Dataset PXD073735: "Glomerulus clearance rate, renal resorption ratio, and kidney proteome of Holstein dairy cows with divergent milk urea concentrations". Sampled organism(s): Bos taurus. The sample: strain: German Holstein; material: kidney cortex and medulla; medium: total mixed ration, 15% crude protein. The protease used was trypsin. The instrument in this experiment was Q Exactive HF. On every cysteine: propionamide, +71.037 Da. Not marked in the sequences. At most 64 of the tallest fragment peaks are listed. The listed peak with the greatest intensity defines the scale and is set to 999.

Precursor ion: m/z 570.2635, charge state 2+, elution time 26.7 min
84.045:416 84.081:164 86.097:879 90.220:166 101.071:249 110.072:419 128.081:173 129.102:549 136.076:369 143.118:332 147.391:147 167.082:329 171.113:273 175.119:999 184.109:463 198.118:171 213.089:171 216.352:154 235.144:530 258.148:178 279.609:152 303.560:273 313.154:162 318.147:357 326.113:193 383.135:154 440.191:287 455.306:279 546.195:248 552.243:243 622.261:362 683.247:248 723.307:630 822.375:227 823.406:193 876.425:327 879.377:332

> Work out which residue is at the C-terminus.
Arginine, written R.

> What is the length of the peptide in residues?
10 amino acid residues.

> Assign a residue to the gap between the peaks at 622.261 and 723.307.
The gap equals 101.046 and corresponds to threonine (T), which has a residue mass of 101.048.

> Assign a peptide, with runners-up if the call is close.
1) GLM[+15.9949]VTCGTDR (confidence 99%)

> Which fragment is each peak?
175.119 (y1), 622.261 (y5), 723.307 (y6), 822.375 (y7), 171.113 (b2), 318.147 (b3), 143.118 (a2), 86.097 (L/I immonium)

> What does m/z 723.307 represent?
Ion y6 is the peak at m/z 723.307: the last 6 residues (TCGTDR), charge 1+.